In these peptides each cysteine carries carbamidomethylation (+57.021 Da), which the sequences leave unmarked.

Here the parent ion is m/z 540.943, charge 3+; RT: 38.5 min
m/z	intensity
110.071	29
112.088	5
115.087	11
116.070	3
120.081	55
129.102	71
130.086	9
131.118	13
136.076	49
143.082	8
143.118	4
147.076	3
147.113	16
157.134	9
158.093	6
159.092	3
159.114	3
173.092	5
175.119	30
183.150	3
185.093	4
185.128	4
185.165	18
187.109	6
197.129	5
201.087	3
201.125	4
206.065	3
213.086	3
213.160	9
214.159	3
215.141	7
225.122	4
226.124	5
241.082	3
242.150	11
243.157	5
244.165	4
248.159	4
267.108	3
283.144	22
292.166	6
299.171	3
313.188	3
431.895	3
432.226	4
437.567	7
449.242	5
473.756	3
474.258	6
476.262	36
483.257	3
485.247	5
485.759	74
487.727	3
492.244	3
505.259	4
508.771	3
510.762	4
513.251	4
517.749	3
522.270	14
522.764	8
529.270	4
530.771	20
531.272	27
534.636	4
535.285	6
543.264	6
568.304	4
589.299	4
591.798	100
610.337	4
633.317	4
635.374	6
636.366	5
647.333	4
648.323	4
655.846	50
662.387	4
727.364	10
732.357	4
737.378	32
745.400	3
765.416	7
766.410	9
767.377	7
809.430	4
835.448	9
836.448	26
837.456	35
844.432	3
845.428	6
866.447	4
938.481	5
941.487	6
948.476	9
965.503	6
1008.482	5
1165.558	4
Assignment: FYKPDSRLEFYR (confidence 0.99)
PTMs: none | Molecular formula: C77H109N19O20 | Cleavages seen: 6 of 11 | From protein: Large ribosomal subunit protein uL3m (Mrpl3, Q99N95) | Order not shown by the fragments: P4-D5, S6-E9, F10-Y11
Fragment matches: 591.80 -> y(9)++ | 485.76 -> y(7)++ | 120.08 -> F immonium | 655.85 -> y(10)++ | 136.08 -> Y immonium | 737.38 -> y(11)++ | 175.12 -> y(1) | 283.14 -> a(2) | 437.57 -> y(10)+++ | 292.17 -> internal YK | 158.09 -> y(1)-NH3 | 485.25 -> y(3) | 112.09 -> R-NH3 immonium | 185.09 -> internal PD-CO | 866.45 -> y(6)-NH3 | 1165.56 -> y(9)-NH3 | 647.33 -> y(10)-NH3++ | 633.32 -> b(10)-H2O++ | 213.09 -> internal PD

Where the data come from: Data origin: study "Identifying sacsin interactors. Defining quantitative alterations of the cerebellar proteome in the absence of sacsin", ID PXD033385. Species listed for the study: Homo sapiens and Mus musculus. Conditions of this sample: strain: C57BL/6; material: cerebellum; genotype: wild type; extract: whole tissue lysate (8 M urea); method: Orbitrap Exploris 480. The protease here was trypsin. The experiment used HCD for fragmentation.